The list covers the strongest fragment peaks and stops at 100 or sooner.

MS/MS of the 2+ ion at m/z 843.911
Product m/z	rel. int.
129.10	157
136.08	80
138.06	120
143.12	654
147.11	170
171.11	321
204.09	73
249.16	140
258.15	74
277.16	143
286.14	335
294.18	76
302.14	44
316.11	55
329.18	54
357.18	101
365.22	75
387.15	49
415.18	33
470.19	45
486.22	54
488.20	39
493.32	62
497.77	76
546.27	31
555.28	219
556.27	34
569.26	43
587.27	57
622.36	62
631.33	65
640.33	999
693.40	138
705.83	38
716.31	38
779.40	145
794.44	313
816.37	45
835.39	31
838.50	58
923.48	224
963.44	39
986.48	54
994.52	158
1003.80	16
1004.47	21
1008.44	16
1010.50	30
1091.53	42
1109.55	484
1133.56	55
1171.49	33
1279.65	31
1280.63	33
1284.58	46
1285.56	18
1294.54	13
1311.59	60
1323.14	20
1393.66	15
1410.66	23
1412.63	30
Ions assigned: [(147.11, "y1"), (1010.50, "y8"), (1311.59, "y11"), (1410.66, "y12"), (705.83, "y12++"), (277.16, "b2"), (1171.49, "b10"), (1284.58, "b11"), (1412.63, "b12"), (129.10, "y1-H2O"), (258.15, "y2-NH3"), (1294.54, "y11-NH3"), (1393.66, "y12-NH3"), (249.16, "a2"), (835.39, "p-NH3++"), (136.08, "Imm-Y")]
Potential peptides:
* YLVDADHNNELQQK - 90%
Modifications: none
Molecular formula: C72H111N21O26
Backbone bonds with an ion: 7 of 13
Organism: Plasmodium falciparum
Order not shown by the fragments: Y1-L2, D4-D6, H7-E10

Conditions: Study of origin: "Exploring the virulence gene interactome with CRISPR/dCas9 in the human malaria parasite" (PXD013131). The sample comes from Plasmodium falciparum 3D7. The proteins underwent trypsin digestion. Instrument and fragmentation method: Q Exactive HF-X, HCD.